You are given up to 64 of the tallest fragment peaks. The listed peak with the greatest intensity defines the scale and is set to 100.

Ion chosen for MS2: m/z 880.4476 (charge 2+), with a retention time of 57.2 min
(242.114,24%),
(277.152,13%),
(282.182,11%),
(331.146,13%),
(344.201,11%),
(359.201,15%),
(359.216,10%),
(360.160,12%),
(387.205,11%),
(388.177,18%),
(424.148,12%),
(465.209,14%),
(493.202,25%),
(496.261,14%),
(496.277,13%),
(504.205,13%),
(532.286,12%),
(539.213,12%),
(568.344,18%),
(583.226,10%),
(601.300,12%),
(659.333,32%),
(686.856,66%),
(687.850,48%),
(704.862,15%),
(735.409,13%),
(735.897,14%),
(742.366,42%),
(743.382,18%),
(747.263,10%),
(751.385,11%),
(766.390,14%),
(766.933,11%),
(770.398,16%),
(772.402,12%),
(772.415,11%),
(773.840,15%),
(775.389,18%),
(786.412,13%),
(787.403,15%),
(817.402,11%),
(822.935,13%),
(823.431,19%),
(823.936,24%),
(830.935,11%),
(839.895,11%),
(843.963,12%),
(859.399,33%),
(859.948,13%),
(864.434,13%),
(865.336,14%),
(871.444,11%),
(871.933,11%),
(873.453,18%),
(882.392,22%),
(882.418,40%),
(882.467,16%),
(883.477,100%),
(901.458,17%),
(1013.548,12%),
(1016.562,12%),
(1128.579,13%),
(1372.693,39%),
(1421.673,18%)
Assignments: y11(2+) = 686.856; y12-NH3(2+) = 742.366; y11 = 1372.693; y5 = 659.333; b3-H2O = 242.114; b4 = 388.177; y7-H2O = 882.467; y3 = 359.201; y4 = 496.261; y9 = 1128.579; y13(2+) = 786.412; y8 = 1013.548; internal PFDLQ = 601.300; precursor-NH3(2+) = 871.933; precursor-H2O(2+) = 871.444; y6 = 772.415
Peptide: TSAQPFDLQIYHPSR
Confidence: 99%
Mods: none | Chemical formula: C79H118N22O24 | Monoisotopic mass: 1758.8689 Da | Error: +6.7 ppm | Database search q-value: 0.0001 | Protein match: Low-density lipoprotein receptor-related protein 1B (LRP1B, Q9NZR2) | Location: 1509-1523 | Observed mass: 1758.881 Da

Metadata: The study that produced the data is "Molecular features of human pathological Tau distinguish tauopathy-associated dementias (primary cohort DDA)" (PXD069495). The analysed material came from Homo sapiens. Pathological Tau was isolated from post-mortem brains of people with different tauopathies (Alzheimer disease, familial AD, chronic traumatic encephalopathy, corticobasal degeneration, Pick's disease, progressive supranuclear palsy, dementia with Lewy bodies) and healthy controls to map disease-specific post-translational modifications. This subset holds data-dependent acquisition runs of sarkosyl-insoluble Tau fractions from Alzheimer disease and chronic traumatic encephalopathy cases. Recorded for this sample: material: cerebral cortex; clinical group: chronic traumatic encephalopathy; extract: sarkosyl-insoluble fraction. Cleavage enzyme: trypsin. Which instrument? timsTOF Pro.